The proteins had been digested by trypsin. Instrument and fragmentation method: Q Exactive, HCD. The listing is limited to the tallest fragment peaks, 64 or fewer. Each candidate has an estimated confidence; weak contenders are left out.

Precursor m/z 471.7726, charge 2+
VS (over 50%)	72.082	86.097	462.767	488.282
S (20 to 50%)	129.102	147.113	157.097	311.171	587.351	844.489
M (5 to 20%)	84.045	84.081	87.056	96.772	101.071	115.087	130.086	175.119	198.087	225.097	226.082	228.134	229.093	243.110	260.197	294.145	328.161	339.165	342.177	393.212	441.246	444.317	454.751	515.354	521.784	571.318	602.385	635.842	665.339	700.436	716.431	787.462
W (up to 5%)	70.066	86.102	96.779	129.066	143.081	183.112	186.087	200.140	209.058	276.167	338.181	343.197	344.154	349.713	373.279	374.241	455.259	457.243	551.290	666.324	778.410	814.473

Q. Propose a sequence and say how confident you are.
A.
1) QNIVNNIK - secure, 99%

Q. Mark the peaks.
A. y1 (147.113), y2 (260.197), y3 (374.241), y4 (488.282), y5 (587.351), y6 (700.436), y7 (814.473), b2 (243.110), b4 (455.259), y1-H2O (129.102), y1-NH3 (130.086), b2-H2O (225.097), b2-NH3 (226.082), b3-H2O (338.181), b3-NH3 (339.165), b5-H2O (551.290), b6-H2O (665.339), b6-NH3 (666.324), b7-H2O (778.410), a1 (101.071), parent-H2O++ (462.767), int NI-CO (200.140), int NI (228.134), int NN (229.093), int VNN (328.161), int NNI (342.177), int NIVN (441.246), immonium V (72.082), immonium Q-NH3 (84.045), immonium K-NH3 (84.081), immonium L/I (86.097), immonium N (87.056)

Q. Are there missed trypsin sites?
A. No missed cleavages.

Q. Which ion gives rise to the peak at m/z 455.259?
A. For m/z 455.259, the assignment is b4: the first 4 residues (QNIV), charge 1+.

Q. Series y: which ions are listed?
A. y1, y2, y3, y4, y5, y6 and y7.